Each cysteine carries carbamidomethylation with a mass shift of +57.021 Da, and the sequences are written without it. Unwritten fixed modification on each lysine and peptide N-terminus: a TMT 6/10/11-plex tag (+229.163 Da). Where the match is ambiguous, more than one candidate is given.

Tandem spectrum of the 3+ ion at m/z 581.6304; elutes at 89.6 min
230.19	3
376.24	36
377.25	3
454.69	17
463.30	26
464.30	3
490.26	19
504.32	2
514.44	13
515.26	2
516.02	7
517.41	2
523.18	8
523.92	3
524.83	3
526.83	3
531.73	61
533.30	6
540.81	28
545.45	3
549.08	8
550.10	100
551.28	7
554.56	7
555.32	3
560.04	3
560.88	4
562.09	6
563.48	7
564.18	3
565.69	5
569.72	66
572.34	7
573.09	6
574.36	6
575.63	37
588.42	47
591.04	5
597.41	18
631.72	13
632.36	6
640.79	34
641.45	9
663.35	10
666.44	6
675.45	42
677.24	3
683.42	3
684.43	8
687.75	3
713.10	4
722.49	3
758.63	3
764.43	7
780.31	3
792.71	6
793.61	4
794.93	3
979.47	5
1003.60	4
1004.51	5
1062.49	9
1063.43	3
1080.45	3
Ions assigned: 376.24 -> y1 +K, 463.30 -> y2 +S, 550.10 -> y3 +S, 663.35 -> y4 +I, 764.43 -> y5 +T, 780.31 -> b4, 454.69 -> b5 2+ +Q, 979.47 -> b6 +A, 490.26 -> b6 2+, 1080.45 -> b7 +T, 540.81 -> b7 2+, 597.41 -> b8 2+ +I, 640.79 -> b9 2+ +S, 533.30 -> y3-NH3, 1062.49 -> b7-H2O, 531.73 -> b7-H2O 2+, 588.42 -> b8-H2O 2+, 631.72 -> b9-H2O 2+, 675.45 -> b10-H2O 2+, 575.63 -> precursor-H2O 3+, 464.30 -> y2 isotope, 551.28 -> y3 isotope
Top candidate: M[+15.9949]CENQATISSK (confidence 99%)
Formula: C65[13C]8H125N17[15N]2O25S2 | Intensity explained: 67% | Source protein: Albumin (Alb, P02770) | Location: 288-298 | Precursor neutral mass: 1741.869 Da | Stretches of unproven order: M1-N4

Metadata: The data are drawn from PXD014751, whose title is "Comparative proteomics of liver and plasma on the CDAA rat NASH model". The sample analysed here came from Rattus norvegicus. The sample: strain: Han Wistar (RjHan:WI); time: 12 weeks on diet; diet: CDAA and CSAA animals mixed in one TMT plex. Cleaved with trypsin. Measured on Orbitrap Fusion Lumos (CID). Fragment tolerance: 0.5 m/z.